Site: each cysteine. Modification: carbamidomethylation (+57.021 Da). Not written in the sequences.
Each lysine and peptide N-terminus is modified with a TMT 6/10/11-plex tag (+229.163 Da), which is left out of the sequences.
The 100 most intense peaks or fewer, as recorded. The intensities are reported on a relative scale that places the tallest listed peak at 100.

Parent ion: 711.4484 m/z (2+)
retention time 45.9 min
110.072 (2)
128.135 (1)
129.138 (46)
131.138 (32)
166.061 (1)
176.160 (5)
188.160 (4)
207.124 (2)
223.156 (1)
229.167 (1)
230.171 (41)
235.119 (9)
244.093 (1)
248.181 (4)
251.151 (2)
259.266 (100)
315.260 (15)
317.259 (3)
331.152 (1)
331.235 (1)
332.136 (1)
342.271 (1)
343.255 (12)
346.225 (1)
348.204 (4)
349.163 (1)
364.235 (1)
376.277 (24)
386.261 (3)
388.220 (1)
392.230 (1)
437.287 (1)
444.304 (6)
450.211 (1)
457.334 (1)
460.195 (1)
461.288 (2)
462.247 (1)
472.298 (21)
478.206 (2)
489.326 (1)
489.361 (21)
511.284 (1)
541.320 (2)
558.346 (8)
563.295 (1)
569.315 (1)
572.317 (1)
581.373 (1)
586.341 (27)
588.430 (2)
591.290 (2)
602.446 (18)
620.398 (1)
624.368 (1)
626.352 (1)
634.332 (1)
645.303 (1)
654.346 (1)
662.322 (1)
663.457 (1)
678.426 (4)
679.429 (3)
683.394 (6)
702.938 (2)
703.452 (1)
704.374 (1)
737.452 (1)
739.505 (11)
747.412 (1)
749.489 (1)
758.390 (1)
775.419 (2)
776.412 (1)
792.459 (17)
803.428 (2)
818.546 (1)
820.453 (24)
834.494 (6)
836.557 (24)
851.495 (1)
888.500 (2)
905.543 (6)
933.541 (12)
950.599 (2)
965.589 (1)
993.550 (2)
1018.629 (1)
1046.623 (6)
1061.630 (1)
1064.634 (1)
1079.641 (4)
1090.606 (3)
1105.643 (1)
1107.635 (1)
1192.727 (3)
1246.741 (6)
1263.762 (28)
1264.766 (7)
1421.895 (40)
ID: IENPHLIK (prob. 99%)
Mods: only the fixed ones; Formula: C60[13C]8H114N14[15N]2O16; Monoisotopic mass: 1420.8808 Da; Precursor mass error: +1.0 ppm; Explained intensity: 67%; Bond coverage: 7 of 7; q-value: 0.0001; Protein: Uncharacterized protein YfkD (yfkD, O34579); Protein positions: 72-79; Precursor neutral mass: 1420.882 Da
Marked peaks: imm(H) 110.072, tag reporter 128.135, tag reporter 129.138, tag reporter 131.138, internal PH-CO 207.124, internal HL-CO 223.156, intact tag 230.171, internal PH 235.119, internal EN 244.093, internal HL 251.151, a1 315.260, b1 343.255, internal PHL 348.204, internal NPH 349.163, internal HLI 364.235, y1 376.277, a2 444.304, internal PHLI 461.288, internal NPHL 462.247, b2 472.298, internal ENPH 478.206, y2 489.361, a3 558.346, b3-NH3 569.315, b3 586.341, y3 602.446, b4 683.394, prec-NH3++ 702.938, y4 739.505, a5 792.459, b5-NH3 803.428, b5 820.453, y5 836.557, a6 905.543, b6 933.541, y6 950.599, a7 1018.629, b7 1046.623, y7-H2O 1061.630, y7 1079.641, prec 1421.895

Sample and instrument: The sample derives from Bacillus subtilis PY79. The sample: strain: PY79; material: mature spores; extract: high pH reversed-phase peptide fraction; fraction: 5. Protease for the digest: trypsin. Which instrument? Orbitrap Fusion.